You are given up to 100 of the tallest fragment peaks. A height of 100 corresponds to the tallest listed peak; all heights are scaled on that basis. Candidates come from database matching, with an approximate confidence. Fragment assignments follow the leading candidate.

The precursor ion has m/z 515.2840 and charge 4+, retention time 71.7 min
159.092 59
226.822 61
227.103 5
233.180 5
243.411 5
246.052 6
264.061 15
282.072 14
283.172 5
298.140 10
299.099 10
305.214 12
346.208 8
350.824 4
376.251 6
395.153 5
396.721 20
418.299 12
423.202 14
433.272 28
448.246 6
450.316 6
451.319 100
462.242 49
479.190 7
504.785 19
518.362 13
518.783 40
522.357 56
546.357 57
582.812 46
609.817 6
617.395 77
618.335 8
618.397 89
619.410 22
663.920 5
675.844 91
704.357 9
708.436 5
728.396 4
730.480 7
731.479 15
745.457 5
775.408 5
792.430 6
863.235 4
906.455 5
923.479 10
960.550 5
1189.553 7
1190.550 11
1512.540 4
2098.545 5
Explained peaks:
y1	451.32
y2	522.36
y3	708.44
b4	792.43
b4²⁺	396.72
b5	923.48
b5²⁺	462.24
b6²⁺	518.78
b7²⁺	582.81
b8²⁺	618.34
b9²⁺	675.84
y3-NH3²⁺	346.21
b4-NH3	775.41
b5-NH3	906.46
b8-NH3²⁺	609.82
W immonium	159.09
intact tag	305.21
Candidate: [TMTpro]-RMAEMIQADWAK[TMTpro]
How sure: confident, 99%
Modifications: a TMTpro tag on the N-terminus and a TMTpro tag on K12; Molecular formula: C78[13C]14H150N20[15N]4O24S2; Monoisotopic mass: 2057.1047 Da; Precursor error: +1.0 ppm; Share of listed intensity explained: 47%; Precursor neutral mass: 2057.107 Da; Residues whose order the peaks leave open: R1-E4

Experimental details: The digestion used trypsin. Acquired on Orbitrap Fusion Lumos.